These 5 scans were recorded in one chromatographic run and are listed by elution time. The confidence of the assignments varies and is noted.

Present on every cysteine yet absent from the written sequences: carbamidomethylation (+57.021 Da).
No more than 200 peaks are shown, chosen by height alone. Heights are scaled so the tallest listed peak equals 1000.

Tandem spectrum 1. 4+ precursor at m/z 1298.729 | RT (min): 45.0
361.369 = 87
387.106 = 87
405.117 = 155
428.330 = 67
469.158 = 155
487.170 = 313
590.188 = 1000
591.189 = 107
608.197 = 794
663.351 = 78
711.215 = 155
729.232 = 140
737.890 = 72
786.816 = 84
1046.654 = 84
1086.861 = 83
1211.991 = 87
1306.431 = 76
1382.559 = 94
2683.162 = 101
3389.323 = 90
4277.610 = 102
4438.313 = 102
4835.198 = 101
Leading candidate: no reliable match
Precursor neutral mass: 5190.887 Da

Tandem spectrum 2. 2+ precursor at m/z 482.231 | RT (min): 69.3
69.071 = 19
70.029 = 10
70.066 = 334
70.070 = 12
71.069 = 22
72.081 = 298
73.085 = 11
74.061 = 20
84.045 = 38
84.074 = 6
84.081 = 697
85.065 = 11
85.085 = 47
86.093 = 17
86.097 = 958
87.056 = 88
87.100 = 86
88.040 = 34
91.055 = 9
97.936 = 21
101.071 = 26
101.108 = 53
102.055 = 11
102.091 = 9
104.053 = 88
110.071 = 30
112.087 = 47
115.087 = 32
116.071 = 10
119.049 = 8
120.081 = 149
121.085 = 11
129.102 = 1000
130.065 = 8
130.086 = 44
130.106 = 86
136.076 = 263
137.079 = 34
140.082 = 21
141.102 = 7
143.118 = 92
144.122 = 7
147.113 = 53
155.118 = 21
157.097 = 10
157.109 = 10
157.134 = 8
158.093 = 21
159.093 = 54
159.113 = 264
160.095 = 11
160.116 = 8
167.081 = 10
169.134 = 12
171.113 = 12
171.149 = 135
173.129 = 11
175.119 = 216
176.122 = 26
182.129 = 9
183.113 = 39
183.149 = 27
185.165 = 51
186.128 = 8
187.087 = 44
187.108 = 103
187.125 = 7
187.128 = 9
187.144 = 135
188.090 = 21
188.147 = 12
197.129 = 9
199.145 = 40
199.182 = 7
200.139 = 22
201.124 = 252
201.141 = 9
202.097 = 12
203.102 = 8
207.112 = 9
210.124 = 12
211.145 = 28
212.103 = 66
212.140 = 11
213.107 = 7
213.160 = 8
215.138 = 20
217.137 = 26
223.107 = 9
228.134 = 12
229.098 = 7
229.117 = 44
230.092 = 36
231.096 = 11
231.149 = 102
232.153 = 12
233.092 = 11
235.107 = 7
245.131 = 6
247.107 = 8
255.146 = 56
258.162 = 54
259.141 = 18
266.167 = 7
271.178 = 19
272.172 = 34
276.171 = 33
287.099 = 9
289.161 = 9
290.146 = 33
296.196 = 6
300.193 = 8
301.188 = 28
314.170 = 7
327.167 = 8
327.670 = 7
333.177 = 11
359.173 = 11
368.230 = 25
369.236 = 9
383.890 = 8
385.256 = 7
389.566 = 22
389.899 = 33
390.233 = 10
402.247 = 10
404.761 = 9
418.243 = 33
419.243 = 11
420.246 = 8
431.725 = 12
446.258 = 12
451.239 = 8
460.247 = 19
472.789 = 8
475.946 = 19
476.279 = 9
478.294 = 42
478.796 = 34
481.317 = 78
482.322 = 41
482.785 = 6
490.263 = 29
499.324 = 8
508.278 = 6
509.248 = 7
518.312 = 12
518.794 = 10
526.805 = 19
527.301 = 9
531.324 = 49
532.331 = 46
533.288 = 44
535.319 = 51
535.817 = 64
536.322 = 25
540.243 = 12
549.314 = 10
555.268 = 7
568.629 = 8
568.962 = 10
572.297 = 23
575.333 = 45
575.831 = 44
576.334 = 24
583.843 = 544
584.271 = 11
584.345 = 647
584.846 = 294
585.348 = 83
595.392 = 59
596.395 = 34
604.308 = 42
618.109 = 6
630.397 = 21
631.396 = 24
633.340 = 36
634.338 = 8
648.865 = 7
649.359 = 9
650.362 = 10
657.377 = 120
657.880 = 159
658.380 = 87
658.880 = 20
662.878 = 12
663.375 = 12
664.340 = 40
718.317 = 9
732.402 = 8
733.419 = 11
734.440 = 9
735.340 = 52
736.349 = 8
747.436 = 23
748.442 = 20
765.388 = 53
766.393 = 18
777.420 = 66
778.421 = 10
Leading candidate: DIMNSIDR
Est. probability: 0.55
Close rivals: none of these, 0.45
Precursor neutral mass: 962.447 Da
Ions assigned: 86.097 [immonium L/I], 87.056 [immonium N], 87.100 [immonium L/I+i], 88.040 [a1], 104.053 [immonium M], 112.087 [immonium R-NH3], 157.109 [y1-H2O], 158.093 [y1-NH3], 175.119 [y1], 176.122 [y1+i], 201.124 [a2], 229.117 [b2], 290.146 [y2], 359.173 [y6-H2O²⁺], 490.263 [y4], 604.308 [y5], 718.317 [y6-NH3], 735.340 [y6], 736.349 [y6+i]

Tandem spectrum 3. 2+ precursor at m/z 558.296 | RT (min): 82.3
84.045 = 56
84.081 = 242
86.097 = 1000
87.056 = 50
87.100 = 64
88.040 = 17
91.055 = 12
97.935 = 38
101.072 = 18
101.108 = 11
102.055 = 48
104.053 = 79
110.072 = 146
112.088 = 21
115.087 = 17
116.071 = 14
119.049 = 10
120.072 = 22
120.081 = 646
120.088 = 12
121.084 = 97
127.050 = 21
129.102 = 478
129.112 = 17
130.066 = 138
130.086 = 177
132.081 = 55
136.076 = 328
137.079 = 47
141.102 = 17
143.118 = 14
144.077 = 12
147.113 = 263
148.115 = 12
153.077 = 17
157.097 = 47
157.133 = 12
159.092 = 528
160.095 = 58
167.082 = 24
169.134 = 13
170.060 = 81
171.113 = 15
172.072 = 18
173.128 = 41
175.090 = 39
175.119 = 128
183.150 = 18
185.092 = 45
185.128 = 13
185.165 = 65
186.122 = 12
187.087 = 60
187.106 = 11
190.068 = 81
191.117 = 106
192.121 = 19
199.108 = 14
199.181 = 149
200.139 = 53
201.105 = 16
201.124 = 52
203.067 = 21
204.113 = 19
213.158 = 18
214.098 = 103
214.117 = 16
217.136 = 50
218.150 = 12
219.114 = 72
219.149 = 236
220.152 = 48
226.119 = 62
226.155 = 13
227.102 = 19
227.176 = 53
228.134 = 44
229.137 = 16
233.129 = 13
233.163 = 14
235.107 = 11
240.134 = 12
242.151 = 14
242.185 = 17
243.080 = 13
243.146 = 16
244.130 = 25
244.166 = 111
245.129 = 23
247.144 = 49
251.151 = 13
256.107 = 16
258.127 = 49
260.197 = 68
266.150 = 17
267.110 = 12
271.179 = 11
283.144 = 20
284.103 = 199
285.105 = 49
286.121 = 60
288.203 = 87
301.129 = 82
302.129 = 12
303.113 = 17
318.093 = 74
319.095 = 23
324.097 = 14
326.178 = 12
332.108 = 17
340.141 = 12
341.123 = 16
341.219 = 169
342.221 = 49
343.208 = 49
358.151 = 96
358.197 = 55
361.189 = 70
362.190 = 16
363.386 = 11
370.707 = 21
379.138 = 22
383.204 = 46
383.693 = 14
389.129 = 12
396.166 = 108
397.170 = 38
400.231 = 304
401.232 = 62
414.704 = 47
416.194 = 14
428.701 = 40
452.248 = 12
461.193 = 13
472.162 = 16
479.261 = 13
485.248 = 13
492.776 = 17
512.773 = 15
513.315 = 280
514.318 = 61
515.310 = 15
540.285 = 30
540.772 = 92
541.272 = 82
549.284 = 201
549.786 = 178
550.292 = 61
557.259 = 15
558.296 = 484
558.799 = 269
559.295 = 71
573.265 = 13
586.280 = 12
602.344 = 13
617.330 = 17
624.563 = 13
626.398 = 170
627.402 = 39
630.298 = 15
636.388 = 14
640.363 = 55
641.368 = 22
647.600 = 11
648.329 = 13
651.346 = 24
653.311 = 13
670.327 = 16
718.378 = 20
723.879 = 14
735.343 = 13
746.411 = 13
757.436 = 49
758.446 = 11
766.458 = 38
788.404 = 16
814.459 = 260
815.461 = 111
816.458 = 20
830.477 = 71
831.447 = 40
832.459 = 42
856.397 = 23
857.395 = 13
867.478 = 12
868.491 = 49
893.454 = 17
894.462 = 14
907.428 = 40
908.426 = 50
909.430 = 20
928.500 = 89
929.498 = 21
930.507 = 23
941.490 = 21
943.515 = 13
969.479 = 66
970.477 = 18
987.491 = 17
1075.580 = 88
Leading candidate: unknown
Precursor neutral mass: 1114.577 Da

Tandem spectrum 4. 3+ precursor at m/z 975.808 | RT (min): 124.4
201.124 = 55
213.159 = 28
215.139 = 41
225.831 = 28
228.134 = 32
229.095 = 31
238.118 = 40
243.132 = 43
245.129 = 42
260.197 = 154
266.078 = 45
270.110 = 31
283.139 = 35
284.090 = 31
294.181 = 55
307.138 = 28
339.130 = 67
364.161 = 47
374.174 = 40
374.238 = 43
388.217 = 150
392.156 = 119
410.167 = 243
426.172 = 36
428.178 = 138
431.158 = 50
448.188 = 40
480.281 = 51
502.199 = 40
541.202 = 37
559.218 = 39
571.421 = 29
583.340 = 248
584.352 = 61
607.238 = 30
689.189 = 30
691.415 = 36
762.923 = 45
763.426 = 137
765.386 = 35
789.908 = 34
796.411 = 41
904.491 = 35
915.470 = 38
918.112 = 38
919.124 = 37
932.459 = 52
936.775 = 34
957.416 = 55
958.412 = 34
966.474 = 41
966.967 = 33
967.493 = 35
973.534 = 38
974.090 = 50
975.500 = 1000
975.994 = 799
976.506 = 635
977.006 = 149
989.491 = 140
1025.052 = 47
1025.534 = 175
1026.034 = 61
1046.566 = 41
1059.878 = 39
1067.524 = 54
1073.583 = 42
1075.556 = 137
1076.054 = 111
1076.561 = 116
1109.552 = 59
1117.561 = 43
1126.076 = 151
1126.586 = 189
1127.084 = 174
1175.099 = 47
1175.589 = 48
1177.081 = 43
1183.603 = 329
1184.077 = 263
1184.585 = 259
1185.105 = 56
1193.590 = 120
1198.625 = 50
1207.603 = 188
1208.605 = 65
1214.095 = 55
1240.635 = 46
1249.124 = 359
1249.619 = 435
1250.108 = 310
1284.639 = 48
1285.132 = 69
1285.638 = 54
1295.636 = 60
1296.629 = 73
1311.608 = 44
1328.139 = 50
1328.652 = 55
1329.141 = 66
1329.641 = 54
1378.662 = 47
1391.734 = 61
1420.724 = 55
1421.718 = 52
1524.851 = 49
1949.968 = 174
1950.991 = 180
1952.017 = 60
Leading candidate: unidentified
Precursor neutral mass: 2924.402 Da

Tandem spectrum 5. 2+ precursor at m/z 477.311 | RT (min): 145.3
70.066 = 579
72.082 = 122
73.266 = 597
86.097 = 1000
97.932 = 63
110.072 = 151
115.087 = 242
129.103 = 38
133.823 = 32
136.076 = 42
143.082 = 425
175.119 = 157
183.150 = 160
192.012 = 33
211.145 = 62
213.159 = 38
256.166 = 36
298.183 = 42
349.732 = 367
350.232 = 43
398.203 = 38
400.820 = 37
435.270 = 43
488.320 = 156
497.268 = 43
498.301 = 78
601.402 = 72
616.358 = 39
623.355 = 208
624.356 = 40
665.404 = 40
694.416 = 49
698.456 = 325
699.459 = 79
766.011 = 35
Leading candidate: no peptide assigned
Precursor neutral mass: 952.607 Da

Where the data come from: Organism of origin: Nematostella vectensis. For digestion, trypsin was used. Fragmentation by HCD; spectra measured on Q Exactive.